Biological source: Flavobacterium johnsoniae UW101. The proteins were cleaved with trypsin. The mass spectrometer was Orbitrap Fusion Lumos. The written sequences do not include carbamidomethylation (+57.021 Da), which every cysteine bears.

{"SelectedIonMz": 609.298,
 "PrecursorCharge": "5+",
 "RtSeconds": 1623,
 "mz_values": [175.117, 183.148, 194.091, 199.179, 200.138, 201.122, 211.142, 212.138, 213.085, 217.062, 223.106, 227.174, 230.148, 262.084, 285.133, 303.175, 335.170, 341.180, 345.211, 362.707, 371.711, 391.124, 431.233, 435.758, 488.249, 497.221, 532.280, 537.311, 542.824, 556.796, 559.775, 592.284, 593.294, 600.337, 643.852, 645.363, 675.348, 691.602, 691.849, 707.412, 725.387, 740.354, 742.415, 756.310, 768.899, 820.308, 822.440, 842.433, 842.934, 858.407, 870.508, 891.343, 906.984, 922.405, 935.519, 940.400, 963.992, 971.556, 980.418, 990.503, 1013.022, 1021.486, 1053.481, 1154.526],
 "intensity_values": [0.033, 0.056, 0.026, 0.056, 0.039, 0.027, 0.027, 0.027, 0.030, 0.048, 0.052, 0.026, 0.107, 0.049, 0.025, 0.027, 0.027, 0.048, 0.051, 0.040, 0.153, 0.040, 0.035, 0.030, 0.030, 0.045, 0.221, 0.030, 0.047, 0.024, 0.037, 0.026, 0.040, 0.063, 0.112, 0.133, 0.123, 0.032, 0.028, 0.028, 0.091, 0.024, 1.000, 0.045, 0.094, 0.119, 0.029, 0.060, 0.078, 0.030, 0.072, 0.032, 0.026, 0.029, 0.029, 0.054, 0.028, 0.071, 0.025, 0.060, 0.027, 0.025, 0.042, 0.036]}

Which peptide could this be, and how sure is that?
  M[Oxidation]NEEKGDAKPDKFSYSDLTKPLTQQR, secure, 99%

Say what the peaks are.
y1 (175.117); internal-PL-CO (183.148); internal-AK (200.138); internal-PL (211.142); internal-TK-H2O (212.138); internal-PD (213.085); internal-TK (230.148); b2 (262.084); y2 (303.175); internal-KPD (341.180); y6-H2O 2+ (362.707); y6 2+ (371.711); b3 (391.124); y3 (431.233); y7 2+ (435.758); internal-PDKF (488.249); y4 (532.280); y9 2+ (542.824); y10 2+ (600.337); y11 2+ (643.852); y5 (645.363); y17 3+ (675.348); y12 2+ (725.387); y6 (742.415); b7-CH4SO (756.310); y13 2+ (768.899); b7 (820.308); y14 2+ (842.433); y14 2+ isotope (842.934); y7 (870.508); b8 (891.343); b16 2+ (922.405); y16 2+ (963.992); y8 (971.556)

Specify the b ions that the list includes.
b2, b3, b7, b8 and b16.

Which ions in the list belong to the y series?
y1, y2, y3, y4, y5, y6, y7, y8, y9, y10, y11, y12, y13, y14, y16 and y17.